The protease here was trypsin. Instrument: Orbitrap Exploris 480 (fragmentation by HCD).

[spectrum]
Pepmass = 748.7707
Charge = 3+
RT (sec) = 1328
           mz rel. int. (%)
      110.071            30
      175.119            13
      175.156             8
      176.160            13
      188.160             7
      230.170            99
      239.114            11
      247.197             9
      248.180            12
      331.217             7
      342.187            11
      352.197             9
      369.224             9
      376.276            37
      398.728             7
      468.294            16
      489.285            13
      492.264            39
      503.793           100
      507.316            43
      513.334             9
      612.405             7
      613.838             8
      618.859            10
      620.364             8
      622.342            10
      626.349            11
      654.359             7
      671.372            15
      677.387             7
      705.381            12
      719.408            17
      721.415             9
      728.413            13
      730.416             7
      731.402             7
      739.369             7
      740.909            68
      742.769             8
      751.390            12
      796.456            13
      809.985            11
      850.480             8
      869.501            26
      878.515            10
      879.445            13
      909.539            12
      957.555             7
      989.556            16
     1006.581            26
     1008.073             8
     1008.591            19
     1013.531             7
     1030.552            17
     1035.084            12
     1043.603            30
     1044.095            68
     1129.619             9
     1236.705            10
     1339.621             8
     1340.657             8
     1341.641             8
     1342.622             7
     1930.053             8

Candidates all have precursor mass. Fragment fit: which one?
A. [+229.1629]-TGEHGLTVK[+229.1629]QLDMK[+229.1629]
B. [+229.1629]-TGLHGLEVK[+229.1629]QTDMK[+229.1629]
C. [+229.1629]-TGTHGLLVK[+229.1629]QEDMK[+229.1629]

[+229.1629]-TGTHGLLVK[+229.1629]QEDMK[+229.1629], option C. Series b and y, matched ions: 6 for A, 6 for B and 19 for C.

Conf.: 0.99
Fragment ions: {"Imm-H": 110.071, "intact tag": 230.170, "b(1)": 331.217, "b(5)++": 342.187, "y(1)": 376.276, "b(6)++": 398.728, "b(3)": 489.285, "y(2)": 507.316, "y(6)++": 618.859, "y(3)": 622.342, "b(4)": 626.349, "precursor-H2O+++": 742.769, "y(4)": 751.390, "b(6)": 796.456, "y(10)++": 809.985, "b(12)++": 869.501, "y(11)++": 878.515, "y(5)": 879.445, "b(7)": 909.539, "y(13)++": 957.555, "b(8)": 1008.591, "y(6)": 1236.705}